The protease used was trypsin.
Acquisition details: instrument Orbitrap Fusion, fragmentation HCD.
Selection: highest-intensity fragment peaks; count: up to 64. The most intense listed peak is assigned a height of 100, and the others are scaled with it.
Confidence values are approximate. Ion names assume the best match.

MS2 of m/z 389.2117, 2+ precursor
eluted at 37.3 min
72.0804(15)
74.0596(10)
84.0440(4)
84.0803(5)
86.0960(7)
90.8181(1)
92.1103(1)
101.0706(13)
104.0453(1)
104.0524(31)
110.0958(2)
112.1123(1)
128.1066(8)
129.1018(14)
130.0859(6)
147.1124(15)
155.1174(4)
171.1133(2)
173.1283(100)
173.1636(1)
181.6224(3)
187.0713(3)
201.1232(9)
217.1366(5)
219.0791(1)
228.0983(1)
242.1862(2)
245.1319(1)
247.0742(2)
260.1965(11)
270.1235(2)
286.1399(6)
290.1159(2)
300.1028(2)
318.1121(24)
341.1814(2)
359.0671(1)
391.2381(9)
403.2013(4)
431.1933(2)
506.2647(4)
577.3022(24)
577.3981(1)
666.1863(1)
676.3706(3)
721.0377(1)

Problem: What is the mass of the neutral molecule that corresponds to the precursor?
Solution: It comes to 776.409 Da, via (m/z − 1.00728) × 2.

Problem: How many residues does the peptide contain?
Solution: Residues: 7.

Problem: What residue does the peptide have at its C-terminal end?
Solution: Lysine [K].

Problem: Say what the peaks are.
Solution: 147.1124 y1+ +K, 260.1965 y2+ +I, 391.2381 y3+ +M, 506.2647 y4+ +D, 577.3022 y5+ +A, 676.3706 y6+ +V, 201.1232 b2+ +TV, 129.1018 y1-H2O+, 130.0859 y1-NH3+, 242.1862 y2-H2O+, 74.0596 a1+, 173.1283 a2+, 171.1133 int VA, 187.0713 int AD, 217.1366 int MI-CO, 219.0791 int DM-CO, 245.1319 int MI, 247.0742 int DM, 286.1399 int VAD, 318.1121 int ADM, 431.1933 int ADMI, 72.0804 immonium V, 84.0803 immonium K-NH3, 86.0960 immonium L/I, 104.0524 immonium M

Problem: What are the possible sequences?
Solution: TVADMIK (0.99)